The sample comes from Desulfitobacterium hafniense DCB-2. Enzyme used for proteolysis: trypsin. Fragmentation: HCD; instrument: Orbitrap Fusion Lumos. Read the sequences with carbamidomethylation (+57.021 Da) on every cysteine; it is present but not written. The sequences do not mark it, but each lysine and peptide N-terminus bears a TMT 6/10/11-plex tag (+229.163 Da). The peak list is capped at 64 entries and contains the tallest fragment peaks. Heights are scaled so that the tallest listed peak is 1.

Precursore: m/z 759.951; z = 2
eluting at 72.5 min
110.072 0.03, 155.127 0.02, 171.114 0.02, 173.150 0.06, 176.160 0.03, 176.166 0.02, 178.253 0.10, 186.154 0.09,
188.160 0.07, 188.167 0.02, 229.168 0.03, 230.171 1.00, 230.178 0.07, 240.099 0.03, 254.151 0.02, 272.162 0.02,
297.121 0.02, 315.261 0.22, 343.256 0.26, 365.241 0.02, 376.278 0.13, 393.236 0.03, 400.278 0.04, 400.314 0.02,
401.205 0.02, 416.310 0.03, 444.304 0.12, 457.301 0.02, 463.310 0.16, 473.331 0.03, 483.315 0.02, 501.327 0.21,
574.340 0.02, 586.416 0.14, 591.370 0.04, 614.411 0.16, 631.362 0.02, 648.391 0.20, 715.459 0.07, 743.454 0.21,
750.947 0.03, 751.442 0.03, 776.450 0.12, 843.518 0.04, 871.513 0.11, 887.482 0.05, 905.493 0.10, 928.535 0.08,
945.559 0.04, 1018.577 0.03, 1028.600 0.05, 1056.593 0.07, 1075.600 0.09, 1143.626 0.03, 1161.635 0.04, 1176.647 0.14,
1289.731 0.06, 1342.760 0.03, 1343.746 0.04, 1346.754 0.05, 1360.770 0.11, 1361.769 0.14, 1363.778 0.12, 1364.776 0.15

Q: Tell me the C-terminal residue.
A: The residue is lysine (K).

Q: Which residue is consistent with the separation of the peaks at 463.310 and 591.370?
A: The gap comes to 128.060. The residue that fits is glutamine (Q), residue mass 128.059.

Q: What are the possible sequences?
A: LTGLEQGQSK
Confidence: high, 99%
Other possibilities: none

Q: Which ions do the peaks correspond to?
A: y1 376.278, y2 463.310, y3 591.370, y4 648.391, y5 776.450, y6 905.493, y7 1018.577, y8 1075.600, y9 1176.647, b1 343.256, b2 444.304, b3 501.327, b4 614.411, b5 743.454, b6 871.513, b7 928.535, b8 1056.593, b9 1143.626, y3-NH3 574.340, y4-NH3 631.362, y6-H2O 887.482, b3-H2O 483.315, a1 315.261, a2 416.310, a3 473.331, a4 586.416, a5 715.459, a6 843.518, a8 1028.600, precursor-H2O 2+ 750.947, precursor-NH3 2+ 751.442, int(GL) 171.114, int(TGL-H2O) 254.151, int(TGL) 272.162, int(TGLE) 401.205, tag ion 230.171

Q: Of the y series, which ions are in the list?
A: y1, y2, y3, y4, y5, y6, y7, y8 and y9.